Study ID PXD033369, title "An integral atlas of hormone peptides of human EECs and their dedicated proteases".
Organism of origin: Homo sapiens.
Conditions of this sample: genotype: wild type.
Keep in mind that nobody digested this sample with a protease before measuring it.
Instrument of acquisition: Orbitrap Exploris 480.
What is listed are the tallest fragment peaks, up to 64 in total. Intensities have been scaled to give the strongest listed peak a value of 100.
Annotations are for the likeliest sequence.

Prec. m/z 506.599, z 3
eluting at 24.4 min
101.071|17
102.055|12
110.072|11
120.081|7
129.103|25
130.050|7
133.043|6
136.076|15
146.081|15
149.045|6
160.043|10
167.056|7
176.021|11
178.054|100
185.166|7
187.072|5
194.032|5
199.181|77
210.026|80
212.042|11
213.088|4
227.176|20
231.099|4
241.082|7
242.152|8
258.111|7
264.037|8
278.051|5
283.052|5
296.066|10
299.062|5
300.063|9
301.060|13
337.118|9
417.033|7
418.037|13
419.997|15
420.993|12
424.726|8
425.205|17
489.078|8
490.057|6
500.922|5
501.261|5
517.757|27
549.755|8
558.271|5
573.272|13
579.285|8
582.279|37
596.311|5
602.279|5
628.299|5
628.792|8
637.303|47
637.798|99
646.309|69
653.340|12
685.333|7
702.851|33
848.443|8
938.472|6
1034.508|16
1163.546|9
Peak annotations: 337.118: y3, 848.443: y8, 424.726: y8^2+, 1034.508: y10, 517.757: y10^2+, 1163.546: y11, 582.279: y11^2+, 646.309: y12^2+, 702.851: y13^2+, 227.176: b2, 573.272: y11-18^2+, 637.303: y12-18^2+, 637.798: y12-17^2+, 199.181: a2, 500.922: parent-17^3+, 187.072: internal EG, 242.152: internal LQ, 258.111: internal QE, 101.071: imm. Q, 102.055: imm. E, 133.043: imm. C(cam), 501.261: parent-17^3+ 13C
Proposed peptides:
1. LLQEGEGRLGKC[Carbamidomethyl]SA (90%)
Theoretical neutral mass: 1516.7668 Da | Intensity explained: 50% | Bond coverage: 6 of 13 | Neutral mass: 1516.775 Da | Order not shown by the fragments: G5-E6, G7-K11, C12-A14